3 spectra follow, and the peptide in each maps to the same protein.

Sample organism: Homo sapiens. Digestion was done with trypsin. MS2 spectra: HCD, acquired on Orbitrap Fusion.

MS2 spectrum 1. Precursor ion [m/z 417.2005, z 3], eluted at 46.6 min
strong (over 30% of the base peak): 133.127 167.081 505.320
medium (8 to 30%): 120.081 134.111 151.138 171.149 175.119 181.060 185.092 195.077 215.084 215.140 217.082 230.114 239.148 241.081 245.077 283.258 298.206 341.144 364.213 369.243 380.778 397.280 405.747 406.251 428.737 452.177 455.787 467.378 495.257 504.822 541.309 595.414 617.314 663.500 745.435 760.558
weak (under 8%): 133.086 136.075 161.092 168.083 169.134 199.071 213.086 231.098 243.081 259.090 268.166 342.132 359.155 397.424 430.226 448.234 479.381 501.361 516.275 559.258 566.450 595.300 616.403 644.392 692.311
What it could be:
- EMDEEDK(+4.03)AFK(+4.03), confident, 99%
Annotation:
120.081,immonium F
133.127,y1-H2O
134.111,y1-NH3
151.138,y1
243.081,b2-H2O
298.206,y2
364.213,y6-H2O++
369.243,y3
428.737,y7-H2O++
495.257,y8++
501.361,y4
745.435,y6

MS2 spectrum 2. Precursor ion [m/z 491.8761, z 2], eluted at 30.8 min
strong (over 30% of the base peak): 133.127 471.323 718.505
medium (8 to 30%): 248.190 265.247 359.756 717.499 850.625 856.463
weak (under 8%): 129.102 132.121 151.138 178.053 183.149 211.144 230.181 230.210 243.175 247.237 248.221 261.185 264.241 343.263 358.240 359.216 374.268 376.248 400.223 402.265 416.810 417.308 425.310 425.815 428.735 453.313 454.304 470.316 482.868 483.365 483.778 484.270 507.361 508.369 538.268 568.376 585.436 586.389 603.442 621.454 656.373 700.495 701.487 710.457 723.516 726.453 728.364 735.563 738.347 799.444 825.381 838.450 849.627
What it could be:
- K(+4.03)K(+4.03)PLK(+4.03)QPK(+4.03), confident, 99%
Annotation:
133.127,y1-H2O
151.138,y1
183.149,internal-PL-CO
211.144,internal-PL
230.181,y2-H2O
247.237,b2-H2O
248.190,y2
248.221,b2-NH3
261.185,internal-K(+4.03)Q
265.247,b2
343.263,internal-K(+4.03)PL
358.240,y3-H2O
359.756,y6++
374.268,internal-LK(+4.03)Q
376.248,y3
416.810,b7++
417.308,y7-NH3++
425.815,y7++
471.323,internal-PLK(+4.03)Q
482.868,precursor-H2O++
483.365,precursor-NH3++
508.369,y4
568.376,internal-PLK(+4.03)QP
621.454,y5
718.505,y6
735.563,b6
850.625,y7

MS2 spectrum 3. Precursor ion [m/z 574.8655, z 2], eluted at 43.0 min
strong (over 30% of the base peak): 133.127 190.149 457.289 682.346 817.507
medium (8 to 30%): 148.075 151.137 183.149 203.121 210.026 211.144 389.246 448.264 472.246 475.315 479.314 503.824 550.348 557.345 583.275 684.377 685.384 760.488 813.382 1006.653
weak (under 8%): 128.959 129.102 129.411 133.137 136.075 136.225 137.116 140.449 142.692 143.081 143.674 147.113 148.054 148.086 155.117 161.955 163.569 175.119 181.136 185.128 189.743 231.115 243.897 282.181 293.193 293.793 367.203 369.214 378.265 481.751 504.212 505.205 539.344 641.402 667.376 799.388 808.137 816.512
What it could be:
- AAGK(+4.03)GPLATGGIK(+4.03), confident, 99%
Annotation:
133.127,y1-H2O
143.081,b2
151.137,y1
282.181,internal-PLA
378.265,y4
389.246,b5
475.315,y10++
479.314,y5
503.824,y11++
539.344,y12++
550.348,y6
760.488,y8
817.507,y9
1006.653,y11

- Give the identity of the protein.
  Translation machinery-associated protein 7 (TMA7, Q9Y2S6).

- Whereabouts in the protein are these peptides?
  KKPLKQPK (9-16), EMDEEDKAFK (21-30), AAGKGPLATGGIK (47-59).

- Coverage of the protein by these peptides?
  31 of 64 residues, which is 48%.